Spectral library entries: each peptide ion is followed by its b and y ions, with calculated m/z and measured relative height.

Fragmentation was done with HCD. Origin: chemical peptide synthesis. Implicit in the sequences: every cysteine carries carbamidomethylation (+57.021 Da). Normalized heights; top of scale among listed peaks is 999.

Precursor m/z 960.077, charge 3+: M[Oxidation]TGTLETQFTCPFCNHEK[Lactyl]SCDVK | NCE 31
147.113	716	y1
181.108	291	y3++
246.181	378	y2
249.090	999	b2
306.112	112	b3
407.159	586	b4
520.244	42	b5
608.271	86	y5
649.286	95	b6
750.334	422	b7
878.392	170	b8
971.400	29	b16++
1000.919	20	y15++

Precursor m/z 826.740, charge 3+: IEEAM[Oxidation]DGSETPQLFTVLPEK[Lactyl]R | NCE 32
175.119	249	y1
243.134	195	b2
301.169	86	y4++
357.711	27	y5++
372.177	116	b3
375.235	196	y2
443.214	33	b4
504.278	62	y3
590.249	67	b5
601.330	999	y4
700.401	32	y11++
705.276	27	b6
714.414	496	y5
762.297	4	b7
813.483	311	y6
849.329	34	b8
914.531	338	y7
978.372	21	b9
1061.599	296	y8
1079.420	151	b10
1174.683	50	y9
1176.473	12	b11
1302.742	11	y10
1304.531	65	b12
1399.794	2	y11

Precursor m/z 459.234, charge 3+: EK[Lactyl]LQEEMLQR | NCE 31
152.092	23	y2++
175.119	646	y1
208.634	39	y3++
274.155	74	y4++
286.158	297	b4++
303.178	606	y2
330.166	380	b2
350.679	32	b5++
403.197	12	y6++
415.201	51	b6++
416.262	943	y3
443.250	458	b3
547.302	999	y4
571.309	185	b4
601.292	76	b9++
623.827	45	y9++
676.345	211	y5
700.351	131	b5
805.387	160	y6
829.394	107	b6
960.434	22	b7

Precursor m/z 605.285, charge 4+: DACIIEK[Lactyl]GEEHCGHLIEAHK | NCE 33
147.113	999	y1
187.071	981	b2
284.172	488	y2
355.209	523	y3
484.251	494	y4
544.750	81	b9++
597.336	673	y5
710.420	359	y6
758.852	114	y13++
847.478	112	y7
904.500	225	y8

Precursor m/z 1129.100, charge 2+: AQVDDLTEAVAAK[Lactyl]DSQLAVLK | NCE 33
147.113	222	y1
200.103	829	b2
260.197	291	y2
299.171	143	b3
359.265	112	y3
414.198	135	b4
430.302	324	y4
529.225	162	b5
543.386	216	y5
743.357	124	b7
758.477	332	y7
873.504	339	y8
943.437	143	b9
1073.620	309	y9
1144.657	519	y10
1215.694	999	y11
1314.763	421	y12
1385.800	322	y13
1514.842	265	y14
1615.890	302	y15

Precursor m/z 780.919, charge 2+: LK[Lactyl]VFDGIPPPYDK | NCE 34
147.113	25	y1
262.140	36	y2
314.207	423	b2
413.276	125	b3
425.203	17	y3
522.256	124	y4
560.344	5	b4
619.309	333	y5
675.371	5	b5
716.361	999	y6
732.393	11	b6
829.445	18	y7
845.477	8	b7
886.467	38	y8
1001.494	41	y9
1148.562	74	y10
1247.631	64	y11

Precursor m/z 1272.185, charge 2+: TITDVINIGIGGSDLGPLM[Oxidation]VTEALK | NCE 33
147.113	154	y1
215.139	796	b2
260.197	141	y2
316.187	107	b3
331.234	241	y3
431.214	898	b4
460.277	199	y4
530.282	969	b5
561.324	399	y5
643.366	244	b6
660.393	270	y6
695.368	120	y13++
757.409	311	b7
807.428	235	y7
870.493	349	b8
927.515	123	b9
1017.565	356	y9
1074.586	636	y10
1114.596	107	y22++
1187.670	437	y11
1302.697	132	y12
1389.729	154	y13
1446.751	290	y14
1503.772	999	y15
1616.856	227	y16
1673.878	904	y17
1786.962	161	y18
1901.005	125	y19